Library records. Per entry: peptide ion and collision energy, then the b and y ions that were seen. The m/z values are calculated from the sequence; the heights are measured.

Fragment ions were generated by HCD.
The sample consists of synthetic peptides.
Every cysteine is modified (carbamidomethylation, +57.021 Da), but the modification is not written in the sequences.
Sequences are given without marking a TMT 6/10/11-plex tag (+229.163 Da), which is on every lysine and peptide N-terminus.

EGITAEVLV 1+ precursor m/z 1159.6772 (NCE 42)
231.170 2 y2+
359.213 54 b1+
416.234 100 b2+
529.318 54 b3+
630.366 59 b4+
701.403 33 b5+
830.446 34 b6+
929.514 2 b7+

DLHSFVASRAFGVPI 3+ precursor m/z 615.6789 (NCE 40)
132.102 1 y1+
229.155 100 y2+
298.174 21 b3++
341.690 22 b4++
345.197 36 b1+
415.224 8 b5++
458.281 36 b2+
464.758 6 b6++
500.277 5 b7++
595.340 12 b3+
621.843 10 b9++
657.362 4 b10++
682.372 6 b4+
730.896 8 b11++
759.407 54 b12++
808.941 5 b13++
829.441 4 b5+
846.483 5 y8+
917.520 9 y9+
928.509 3 b6+
1016.589 6 y10+
1163.657 3 y11+

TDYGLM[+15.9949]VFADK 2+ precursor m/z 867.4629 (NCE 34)
331.218 14 b1+
376.276 100 y1+
446.245 72 b2+
491.303 15 y2+
562.340 17 y3+
609.308 16 b3+
666.330 17 b4+
709.408 25 y4+
779.414 24 b5+
808.477 13 y5+
926.449 6 b6+
955.512 2 y6+
1025.517 4 b7+
1125.618 2 y8+
1172.586 2 b8+
1288.681 2 y9+
1358.650 3 b10+

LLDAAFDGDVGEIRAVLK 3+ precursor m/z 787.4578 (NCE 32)
343.254 20 b1+
376.276 21 y1+
408.287 1 y5++
456.338 10 b2+
464.829 35 y6++
489.360 10 y2+
557.861 3 y8++
571.365 37 b3+
588.428 4 y3+
607.395 100 y9++
642.402 7 b4+
659.465 9 y4+
693.419 58 y11++
713.440 10 b5+
750.933 7 y12++
824.467 9 y13++
851.454 6 b14++
859.986 9 y14++
860.508 11 b6+
895.504 50 y15++
936.507 1 b16++
953.018 16 y16++
975.535 27 b7+
993.049 5 b17++
1009.560 25 y17++
1147.583 37 b9+
1246.652 4 b10+
1303.673 2 b11+
1432.716 8 b12+

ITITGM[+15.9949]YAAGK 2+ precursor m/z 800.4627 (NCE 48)
343.254 100 b1+
376.276 30 y1+
433.297 40 y2+
444.302 99 b2+
504.334 31 y3+
557.386 25 b3+
575.371 18 y4+
658.434 14 b4+
715.455 20 b5+
738.435 7 y5+

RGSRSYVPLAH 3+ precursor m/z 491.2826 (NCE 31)
156.077 100 y1+
227.114 16 y2+
343.717 2 b4++
386.271 1 b1+
437.251 3 y4+
468.764 3 b6++
471.761 4 y8++
518.298 10 b7++
536.319 1 y5+
566.825 8 b8++
623.367 47 b9++
658.885 100 b10++

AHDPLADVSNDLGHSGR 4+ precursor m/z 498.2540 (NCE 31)
175.119 6 y1+
219.637 24 b2++
228.619 9 y4++
232.140 7 y2+
257.130 9 y5++
277.150 67 b3++
301.207 8 b1+
313.672 11 y6++
319.172 18 y3+
325.677 66 b4++
382.219 22 b5++
417.737 9 b6++
428.207 6 y8++
438.266 19 b2+
456.231 14 y4+
471.723 28 y9++
475.251 41 b7++
513.253 54 y5+
521.257 20 y10++
524.785 9 b8++
553.293 100 b3+
568.301 2 b9++
578.771 24 y11++
614.289 40 y12++
626.337 22 y6+
650.346 15 b4+
670.831 11 y13++
682.836 11 b11++
719.358 3 y14++
741.364 12 y7+
855.407 11 y8+
942.439 29 y9+
949.494 2 b7+
1041.507 6 y10+
1048.562 2 b8+

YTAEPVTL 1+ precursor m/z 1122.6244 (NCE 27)
233.150 2 y2+
393.234 10 b1+
429.271 6 y4+
494.281 10 b2+
558.313 1 y5+
565.318 14 b3+
694.361 100 b4+
791.414 6 b5+
890.482 20 b6+
991.530 13 b7+

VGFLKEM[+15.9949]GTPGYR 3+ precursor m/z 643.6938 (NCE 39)
175.119 100 y1+
329.239 61 b1+
338.182 6 y2+
386.260 30 b2+
395.204 5 y3+
492.257 85 y4+
502.339 52 b5++
533.328 36 b3+
566.860 54 b6++
593.304 7 y5+
640.378 5 b7++
646.413 25 b4+
650.326 32 y6+
668.889 7 b8++
719.412 10 b9++
796.450 8 b11++
800.921 6 y12++
877.981 4 b12++

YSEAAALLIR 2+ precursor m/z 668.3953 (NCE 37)
175.119 100 y1+
288.203 9 y2+
393.234 27 b1+
401.287 6 y3+
480.266 11 b2+
514.371 5 y4+
585.408 6 y5+
609.308 21 b3+
656.445 8 y6+
680.345 25 b4+
727.482 27 y7+
751.382 44 b5+
822.419 86 b6+
856.525 10 y8+
935.504 57 b7+
943.557 39 y9+
1048.588 22 b8+
1161.672 10 b9+

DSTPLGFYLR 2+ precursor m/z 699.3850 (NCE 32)
175.119 73 y1+
288.203 7 y2+
345.197 57 b1+
432.229 28 b2+
451.266 8 y3+
533.277 67 b3+
598.335 5 y4+
655.356 12 y5+
743.414 36 b5+
768.440 6 y6+
800.435 83 b6+
865.493 93 y7+
947.504 100 b7+
966.541 25 y8+
1053.573 94 y9+
1110.567 61 b8+
1223.651 38 b9+

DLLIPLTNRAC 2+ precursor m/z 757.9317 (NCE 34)
179.048 7 y1+
250.086 6 y2+
345.197 58 b1+
406.187 3 y3+
458.281 51 b2+
520.230 3 y4+
571.365 100 b3+
621.277 5 y5+
633.393 31 b9++
668.911 11 b10++
684.449 83 b4+
734.361 4 y6+
781.502 2 b5+
831.414 94 y7+
894.586 6 b6+
944.498 20 y8+
995.634 2 b7+
1057.582 14 y9+
1109.677 1 b8+
1170.666 17 y10+

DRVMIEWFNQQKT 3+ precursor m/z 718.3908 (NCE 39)
120.066 3 y1+
251.153 14 b2++
300.687 4 b3++
345.197 29 b1+
366.207 15 b4++
422.749 12 b5++
477.323 52 y2+
487.271 100 b6++
501.298 6 b2+
580.310 35 b7++
605.382 31 y3+
653.844 18 b8++
710.866 22 b9++
731.407 10 b4+
733.441 16 y4+
774.895 7 b10++
838.924 4 b11++
844.491 7 b5+
847.484 25 y5+
973.534 45 b6+
994.552 10 y6+
1159.613 13 b7+
1306.682 3 b8+
1420.724 6 b9+